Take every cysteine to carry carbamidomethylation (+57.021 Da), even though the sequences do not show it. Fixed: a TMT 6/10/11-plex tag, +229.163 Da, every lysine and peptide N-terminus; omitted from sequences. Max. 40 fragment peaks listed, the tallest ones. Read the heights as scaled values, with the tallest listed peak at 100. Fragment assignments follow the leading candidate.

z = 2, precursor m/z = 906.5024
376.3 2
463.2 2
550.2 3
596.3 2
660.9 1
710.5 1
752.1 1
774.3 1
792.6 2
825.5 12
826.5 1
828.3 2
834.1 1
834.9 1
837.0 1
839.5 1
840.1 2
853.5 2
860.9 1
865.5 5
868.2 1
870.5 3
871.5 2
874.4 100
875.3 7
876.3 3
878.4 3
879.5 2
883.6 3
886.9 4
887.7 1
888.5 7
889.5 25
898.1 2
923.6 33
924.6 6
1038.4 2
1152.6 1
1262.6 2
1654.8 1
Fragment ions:
- y6, 923.6
- b6, 889.5
- y6 M+1, 924.6
- y3, 550.2
- b9, 1262.6
- y2, 463.2
Shortlist:
1. GM(ox)LLNDPYLSSK 99%
PTMs: oxidation on M2
Chemical formula: C75[13C]8H136N16[15N]2O24S
Calculated mass: 1810.9905 Da
Explained intensity: 28%
Bond coverage: 3 of 11
Species: Saccharomyces cerevisiae
Order not fixed by the main ion series: G1-D6, P7-L9, S11-K12

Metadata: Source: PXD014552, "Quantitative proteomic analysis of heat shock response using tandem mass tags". The sample derives from Saccharomyces cerevisiae. Expect fragment mass errors of up to 0.5 m/z.